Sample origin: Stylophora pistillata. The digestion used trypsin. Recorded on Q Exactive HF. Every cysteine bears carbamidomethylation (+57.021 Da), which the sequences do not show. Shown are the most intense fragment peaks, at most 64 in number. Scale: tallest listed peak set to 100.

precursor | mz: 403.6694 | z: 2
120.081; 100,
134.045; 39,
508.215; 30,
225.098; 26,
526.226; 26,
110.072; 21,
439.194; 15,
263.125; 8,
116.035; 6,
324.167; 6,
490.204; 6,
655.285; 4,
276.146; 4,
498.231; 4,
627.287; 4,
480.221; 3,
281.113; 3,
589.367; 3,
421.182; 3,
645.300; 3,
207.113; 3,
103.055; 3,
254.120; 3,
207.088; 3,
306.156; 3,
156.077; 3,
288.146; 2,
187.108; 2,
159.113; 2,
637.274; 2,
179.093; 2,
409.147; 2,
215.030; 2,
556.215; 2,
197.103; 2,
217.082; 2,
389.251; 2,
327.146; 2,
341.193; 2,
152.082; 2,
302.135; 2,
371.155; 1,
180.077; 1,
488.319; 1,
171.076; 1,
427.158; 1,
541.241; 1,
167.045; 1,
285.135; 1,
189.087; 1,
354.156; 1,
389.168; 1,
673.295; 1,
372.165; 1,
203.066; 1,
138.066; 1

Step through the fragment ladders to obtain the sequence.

Precursor neutral mass is 805.324 Da (m/z 403.6694, charge state 2+).

With a proton (1.007) as the starting point, the b ladder from the N-terminus reads:
b2 225.098: +224.091 = a mass that would fit H + S
b3 324.167: +99.069 = V
b4 439.194: +115.027 = D
b5 526.226: +87.032 = S
b6 673.295: +147.069 = F
The gap from the last b ion to the whole peptide (MH+, less water) is 115.03, which corresponds to D

These steps get as far as (224.091 Da)VDSFD, leaving the gaps open.

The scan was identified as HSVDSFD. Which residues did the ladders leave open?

224.091: HS, 224.091 by calculation
Total: 805.324 Da calculated, 805.324 Da from the precursor.

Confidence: very likely
Peaks accounted for: 110.072 = imm H, 116.035 = y1-H2O, 120.081 = imm F, 134.045 = y1, 159.113 = SV-CO internal, 187.108 = SV internal, 197.103 = a2, 203.066 = DS internal, 207.088 = b2-H2O, 225.098 = b2, 281.113 = y2, 302.135 = SVD internal, 306.156 = b3-H2O, 324.167 = b3, 389.168 = SVDS internal, 421.182 = b4-H2O, 439.194 = b4, 498.231 = a5, 508.215 = b5-H2O, 526.226 = b5, 645.300 = a6, 655.285 = b6-H2O, 673.295 = b6